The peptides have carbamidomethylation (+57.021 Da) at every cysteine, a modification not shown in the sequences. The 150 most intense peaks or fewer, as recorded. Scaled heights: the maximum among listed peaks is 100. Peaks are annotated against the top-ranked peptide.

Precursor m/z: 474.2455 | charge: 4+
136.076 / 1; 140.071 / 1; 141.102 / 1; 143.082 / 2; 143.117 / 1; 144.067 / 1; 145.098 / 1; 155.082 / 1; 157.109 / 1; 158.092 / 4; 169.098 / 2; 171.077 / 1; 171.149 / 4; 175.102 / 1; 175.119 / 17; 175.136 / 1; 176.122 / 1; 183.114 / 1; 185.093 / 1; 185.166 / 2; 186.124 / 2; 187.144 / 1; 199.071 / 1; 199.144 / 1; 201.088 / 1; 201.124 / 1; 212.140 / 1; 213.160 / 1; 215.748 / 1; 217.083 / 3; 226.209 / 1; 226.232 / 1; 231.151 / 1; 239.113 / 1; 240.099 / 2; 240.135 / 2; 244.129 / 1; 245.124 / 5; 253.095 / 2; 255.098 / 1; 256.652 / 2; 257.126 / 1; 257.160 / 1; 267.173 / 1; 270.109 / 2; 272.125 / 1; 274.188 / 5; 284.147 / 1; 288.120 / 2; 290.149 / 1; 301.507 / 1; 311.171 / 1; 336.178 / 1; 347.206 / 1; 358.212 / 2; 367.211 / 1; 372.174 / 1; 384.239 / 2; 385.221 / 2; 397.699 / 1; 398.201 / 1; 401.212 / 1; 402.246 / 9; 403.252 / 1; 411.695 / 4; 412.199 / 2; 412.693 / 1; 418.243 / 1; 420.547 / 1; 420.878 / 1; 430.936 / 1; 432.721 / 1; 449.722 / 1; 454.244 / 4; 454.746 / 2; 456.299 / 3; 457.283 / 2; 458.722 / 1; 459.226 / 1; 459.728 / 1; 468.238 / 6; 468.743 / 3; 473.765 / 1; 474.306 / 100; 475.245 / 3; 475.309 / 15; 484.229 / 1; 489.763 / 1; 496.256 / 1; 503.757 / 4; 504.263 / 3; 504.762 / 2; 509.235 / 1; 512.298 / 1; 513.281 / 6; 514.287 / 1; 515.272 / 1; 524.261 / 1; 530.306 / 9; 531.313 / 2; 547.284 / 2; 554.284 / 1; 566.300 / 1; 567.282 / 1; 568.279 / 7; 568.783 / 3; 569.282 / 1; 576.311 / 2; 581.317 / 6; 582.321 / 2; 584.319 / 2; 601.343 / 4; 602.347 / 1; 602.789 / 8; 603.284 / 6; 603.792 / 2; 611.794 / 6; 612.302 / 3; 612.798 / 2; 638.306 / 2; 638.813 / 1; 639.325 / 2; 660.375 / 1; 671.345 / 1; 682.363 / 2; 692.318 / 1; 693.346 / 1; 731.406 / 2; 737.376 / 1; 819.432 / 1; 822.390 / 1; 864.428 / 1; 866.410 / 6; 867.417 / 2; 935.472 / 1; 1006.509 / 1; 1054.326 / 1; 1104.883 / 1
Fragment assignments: 143.082 b2; 157.109 y1-H2O; 158.092 y1-NH3; 175.119 y1; 176.122 y1 isotope; 199.071 internal ES-H2O; 201.088 internal AE; 217.083 internal ES; 244.129 a3; 257.126 internal QQ; 257.160 y2-NH3; 270.109 internal AES-H2O; 272.125 b3; 274.188 y2; 288.120 internal AES; 336.178 b9+++; 384.239 y3-H2O; 385.221 y3-NH3; 402.246 y3; 403.252 y3 isotope; 411.695 b7++; 412.199 b7++ isotope; 459.728 b8-NH3++; 468.238 b8++; 468.743 b8++ isotope; 503.757 b9++; 504.263 b9++ isotope; 504.762 b9++ 2nd isotope; 512.298 y4-H2O; 513.281 y4-NH3; 514.287 y4-NH3 isotope; 530.306 y4; 531.313 y4 isotope; 568.279 b10++; 568.783 b10++ isotope; 569.282 b10++ 2nd isotope; 584.319 y5-NH3; 601.343 y5; 602.347 y5 isotope; 602.789 b11-H2O++; 611.794 b11++; 638.306 b12-H2O++; 638.813 b12-H2O++ isotope; 693.346 b6; 822.390 b7; 935.472 b8; 1006.509 b9
Assignment: AAEQHRELAESAAQQVR
Confidence: high, 99%
Other possibilities: none close
Molecular formula: C77H128N28O28; Monoisotopic mass: 1892.9453 Da; Precursor neutral mass: 1892.953 Da

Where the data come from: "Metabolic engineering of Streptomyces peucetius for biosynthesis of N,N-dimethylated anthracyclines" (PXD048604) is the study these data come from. The sample was sourced from Streptomyces peucetius subsp. caesius. For digestion, trypsin was used. Mass spectrometer: Q Exactive HF. Fragmentation method: HCD.